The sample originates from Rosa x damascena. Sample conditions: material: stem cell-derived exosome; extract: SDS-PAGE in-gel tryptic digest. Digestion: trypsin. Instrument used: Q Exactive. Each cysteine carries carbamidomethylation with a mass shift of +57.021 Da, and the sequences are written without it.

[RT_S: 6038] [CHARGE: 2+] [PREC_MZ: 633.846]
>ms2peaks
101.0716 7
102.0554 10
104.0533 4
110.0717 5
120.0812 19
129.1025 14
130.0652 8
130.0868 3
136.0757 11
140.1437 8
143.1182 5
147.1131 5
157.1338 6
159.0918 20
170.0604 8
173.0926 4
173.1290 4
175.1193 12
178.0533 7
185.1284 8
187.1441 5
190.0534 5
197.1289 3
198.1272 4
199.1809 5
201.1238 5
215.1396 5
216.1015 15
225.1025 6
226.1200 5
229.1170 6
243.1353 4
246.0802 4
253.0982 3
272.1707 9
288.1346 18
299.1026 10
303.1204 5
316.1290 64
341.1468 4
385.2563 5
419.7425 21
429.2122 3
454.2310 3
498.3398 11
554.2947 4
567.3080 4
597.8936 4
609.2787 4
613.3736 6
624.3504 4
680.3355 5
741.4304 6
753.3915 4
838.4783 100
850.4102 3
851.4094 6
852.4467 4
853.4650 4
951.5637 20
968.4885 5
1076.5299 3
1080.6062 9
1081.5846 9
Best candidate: WEIPQDLLPR (confidence 80%) or WELPQDILPR (confidence 20%)
Mass alone cannot separate the I and L versions.
Peak identities for the first candidate:
| m/z | ion |
|---|---|
| 175.1193 | y1 |
| 272.1707 | y2 |
| 385.2563 | y3 |
| 498.3398 | y4 |
| 613.3736 | y5 |
| 741.4304 | y6 |
| 838.4783 | y7 |
| 419.7425 | y7 2+ |
| 951.5637 | y8 |
| 1080.6062 | y9 |
| 316.1290 | b2 |
| 429.2122 | b3 |
| 288.1346 | a2 |
| 201.1238 | int(DL-CO) |
| 215.1396 | int(EI-CO) |
| 226.1200 | int(PQ) |
| 229.1170 | int(DL) |
| 243.1353 | int(EI) |
| 341.1468 | int(PQD) |
| 454.2310 | int(IPQD) |
| 101.0716 | immonium Q |
| 102.0554 | immonium E |
| 159.0918 | immonium W |